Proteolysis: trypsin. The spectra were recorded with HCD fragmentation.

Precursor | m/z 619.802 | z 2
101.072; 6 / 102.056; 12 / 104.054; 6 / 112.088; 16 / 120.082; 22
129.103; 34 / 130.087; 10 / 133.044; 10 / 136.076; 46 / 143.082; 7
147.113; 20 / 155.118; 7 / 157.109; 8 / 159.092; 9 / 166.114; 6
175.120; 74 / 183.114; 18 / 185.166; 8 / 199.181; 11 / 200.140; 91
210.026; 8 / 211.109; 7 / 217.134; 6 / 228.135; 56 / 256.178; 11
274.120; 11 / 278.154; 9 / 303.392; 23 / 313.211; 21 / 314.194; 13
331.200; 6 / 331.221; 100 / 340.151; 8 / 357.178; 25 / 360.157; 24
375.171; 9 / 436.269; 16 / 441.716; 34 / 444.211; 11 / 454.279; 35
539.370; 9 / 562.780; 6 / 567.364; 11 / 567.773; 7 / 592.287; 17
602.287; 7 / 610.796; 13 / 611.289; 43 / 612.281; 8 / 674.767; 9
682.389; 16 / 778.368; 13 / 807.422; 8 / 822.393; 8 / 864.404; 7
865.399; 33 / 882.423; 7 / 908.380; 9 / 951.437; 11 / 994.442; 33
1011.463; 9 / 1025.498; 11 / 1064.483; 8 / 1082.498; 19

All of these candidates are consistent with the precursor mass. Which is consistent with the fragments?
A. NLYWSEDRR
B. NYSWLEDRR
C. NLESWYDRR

Best fit: C
Ion matches (b and y): 7 for A, 5 for B and 11 for C.

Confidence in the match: 0.99
Annotated peaks:
175.120  y1
331.221  y2
882.423  y6
441.716  y6++
1011.463  y7
562.780  y8++
228.135  b2
357.178  b3
444.211  b4
908.380  b7
1064.483  b8
157.109  y1-H2O
313.211  y2-H2O
314.194  y2-NH3
592.287  y4-NH3
778.368  y5-NH3
865.399  y6-NH3
994.442  y7-NH3
211.109  b2-NH3
340.151  b3-NH3
612.281  b5-H2O
200.140  a2
610.796  p-H2O++
611.289  p-NH3++
274.120  int. SW
102.056  imm E
112.088  imm R-NH3
136.076  imm Y
159.092  imm W